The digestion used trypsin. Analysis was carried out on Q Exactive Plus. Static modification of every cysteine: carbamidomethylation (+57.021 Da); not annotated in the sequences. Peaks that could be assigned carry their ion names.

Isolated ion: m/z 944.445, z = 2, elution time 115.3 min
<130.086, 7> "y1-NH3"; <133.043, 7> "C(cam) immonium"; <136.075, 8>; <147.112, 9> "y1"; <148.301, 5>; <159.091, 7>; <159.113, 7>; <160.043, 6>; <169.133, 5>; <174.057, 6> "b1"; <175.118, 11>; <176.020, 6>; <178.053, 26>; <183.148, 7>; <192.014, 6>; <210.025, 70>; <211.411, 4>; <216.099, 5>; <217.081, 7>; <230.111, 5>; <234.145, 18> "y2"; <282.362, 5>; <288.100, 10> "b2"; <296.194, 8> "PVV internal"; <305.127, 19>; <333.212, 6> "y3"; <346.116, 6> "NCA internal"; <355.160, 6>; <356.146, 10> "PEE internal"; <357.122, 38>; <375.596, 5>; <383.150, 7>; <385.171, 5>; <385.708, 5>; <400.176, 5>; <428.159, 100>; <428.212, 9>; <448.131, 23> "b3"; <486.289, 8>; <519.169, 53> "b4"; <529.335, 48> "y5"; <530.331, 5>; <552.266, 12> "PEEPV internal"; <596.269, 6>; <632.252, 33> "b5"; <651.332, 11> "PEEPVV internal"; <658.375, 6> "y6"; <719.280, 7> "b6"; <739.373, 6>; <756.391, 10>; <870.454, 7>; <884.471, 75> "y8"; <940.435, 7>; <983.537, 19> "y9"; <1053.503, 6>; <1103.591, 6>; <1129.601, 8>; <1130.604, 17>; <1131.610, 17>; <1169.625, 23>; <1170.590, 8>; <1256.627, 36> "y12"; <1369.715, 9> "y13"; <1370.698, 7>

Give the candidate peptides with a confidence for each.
{"[Acetyl]-MNCAISGEVPEEPVVSK": "99%"}

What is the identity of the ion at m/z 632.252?
It is b5 at m/z 632.252: the first 5 residues (MNCAI), charge 1+.

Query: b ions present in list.
b1, b2, b3, b4, b5 and b6.

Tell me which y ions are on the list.
y1, y2, y3, y5, y6, y8, y9, y12 and y13.